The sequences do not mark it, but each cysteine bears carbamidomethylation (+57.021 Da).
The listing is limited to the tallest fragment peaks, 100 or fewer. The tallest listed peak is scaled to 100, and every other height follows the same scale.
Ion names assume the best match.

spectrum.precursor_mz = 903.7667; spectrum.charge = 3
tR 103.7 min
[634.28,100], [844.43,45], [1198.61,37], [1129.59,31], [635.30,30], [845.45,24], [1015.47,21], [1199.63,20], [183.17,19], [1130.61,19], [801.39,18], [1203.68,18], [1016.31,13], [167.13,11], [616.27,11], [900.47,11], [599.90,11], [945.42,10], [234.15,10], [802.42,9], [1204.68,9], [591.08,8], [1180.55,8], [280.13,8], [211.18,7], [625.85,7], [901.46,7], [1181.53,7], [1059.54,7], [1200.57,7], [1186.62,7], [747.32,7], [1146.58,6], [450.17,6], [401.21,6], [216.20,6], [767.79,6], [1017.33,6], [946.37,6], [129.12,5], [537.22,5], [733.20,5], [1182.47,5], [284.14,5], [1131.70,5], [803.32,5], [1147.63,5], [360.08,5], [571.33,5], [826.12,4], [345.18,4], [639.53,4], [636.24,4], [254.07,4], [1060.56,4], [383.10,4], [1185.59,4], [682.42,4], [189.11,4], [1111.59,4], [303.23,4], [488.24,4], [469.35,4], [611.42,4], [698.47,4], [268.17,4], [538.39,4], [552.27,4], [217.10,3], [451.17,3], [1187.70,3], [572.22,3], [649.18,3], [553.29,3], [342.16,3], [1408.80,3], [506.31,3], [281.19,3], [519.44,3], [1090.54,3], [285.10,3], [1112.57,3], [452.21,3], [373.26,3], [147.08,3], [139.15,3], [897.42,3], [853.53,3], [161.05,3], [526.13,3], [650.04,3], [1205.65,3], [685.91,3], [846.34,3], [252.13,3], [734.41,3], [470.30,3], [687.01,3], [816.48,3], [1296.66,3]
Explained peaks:
ion	m/z
y_1 +K	147.08
y_2 +S	234.15
y_4 +SE	450.17
y_5 +S	537.22
y_6 +P	634.28
y_7 +L	747.32
y_8 +P	844.43
y_9 +T	945.42
y_10 +N	1059.54
y_11 +S	1146.58
y_12 +G	1203.68
b_2 +ST	189.11
b_5 +LLR	571.33
b_7 +DD	801.39
b_7++	401.21
b_8 +V	900.47
b_9 +D	1015.47
b_10 +N	1129.59
b_11 +S[Phospho]	1296.66
y_1-H2O	129.12
y_3-H2O	345.18
y_6-H2O	616.27
y_12-H2O	1185.59
b_3-H2O	284.14
b_11-H3PO4	1198.61
b_11-H3PO4++	599.90
a_2	161.05
y_6 13C	635.30
b_7 13C	802.42
y_8 13C	845.45
b_8 13C	901.46
y_9 13C	946.37
b_9 13C	1016.31
y_10 13C	1060.56
y_11 13C	1147.63
b_11-H3PO4 13C	1199.63
Putative IDs:
- STLLRDDVDNS[Phospho]PLGSNTPLPSSESK (99%)
Mods: phosphorylation on S11 | Monoisotopic mass: 2708.2542 Da | Mass error: +8.9 ppm | Explained intensity: 63% | Backbone bonds with an ion: 18 of 24 | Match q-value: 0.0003 | Source protein: Vacuolar membrane-associated protein IML1 (IML1, P47170) | Location: 727-751 | Residues the ladder does not order: S1-T2, L3-R5, P12-L13, S22-E23

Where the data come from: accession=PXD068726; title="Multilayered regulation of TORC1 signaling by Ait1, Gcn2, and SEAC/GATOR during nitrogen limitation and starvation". Sample source (organism): Saccharomyces cerevisiae. The proteins were cleaved with trypsin. Instrument: Orbitrap Fusion Lumos. Fragment tolerance: 0.5 m/z.